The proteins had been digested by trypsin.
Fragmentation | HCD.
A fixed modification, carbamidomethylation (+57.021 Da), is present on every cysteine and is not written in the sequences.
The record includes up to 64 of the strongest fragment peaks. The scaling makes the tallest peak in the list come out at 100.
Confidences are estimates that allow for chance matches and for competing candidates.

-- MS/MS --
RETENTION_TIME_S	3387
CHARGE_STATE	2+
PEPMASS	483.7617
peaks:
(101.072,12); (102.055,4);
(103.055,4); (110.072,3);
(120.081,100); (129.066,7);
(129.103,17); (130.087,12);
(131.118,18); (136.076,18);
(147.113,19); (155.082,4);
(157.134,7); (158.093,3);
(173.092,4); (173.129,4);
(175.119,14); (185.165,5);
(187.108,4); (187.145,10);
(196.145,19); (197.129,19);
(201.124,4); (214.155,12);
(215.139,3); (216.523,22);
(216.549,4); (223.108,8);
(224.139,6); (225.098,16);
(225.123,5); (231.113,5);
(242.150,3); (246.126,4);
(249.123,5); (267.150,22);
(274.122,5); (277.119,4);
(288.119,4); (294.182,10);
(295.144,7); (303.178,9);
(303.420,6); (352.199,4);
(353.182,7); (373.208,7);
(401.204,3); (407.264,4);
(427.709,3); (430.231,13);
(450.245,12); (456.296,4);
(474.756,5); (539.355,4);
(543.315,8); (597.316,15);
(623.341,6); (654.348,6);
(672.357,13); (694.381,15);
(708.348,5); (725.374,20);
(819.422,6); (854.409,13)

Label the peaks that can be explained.
imm F at 120.08; y6+ at 725.37; y5+ at 597.32; y1+ at 175.12; y4+ at 450.25; a1+ at 101.07; a2+ at 214.16; y3+ at 303.18; b3-NH3+ at 353.18; b2-H2O+ at 224.14; b2-NH3+ at 225.12; y6-NH3+ at 708.35; precursor-H2O++ at 474.76; b3-H2O+ at 352.20; b2+ at 242.15; y1-NH3+ at 158.09

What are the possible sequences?
QIQFFGAR
Estimated confidence: very high, 99%

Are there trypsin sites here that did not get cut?
The peptide contains none.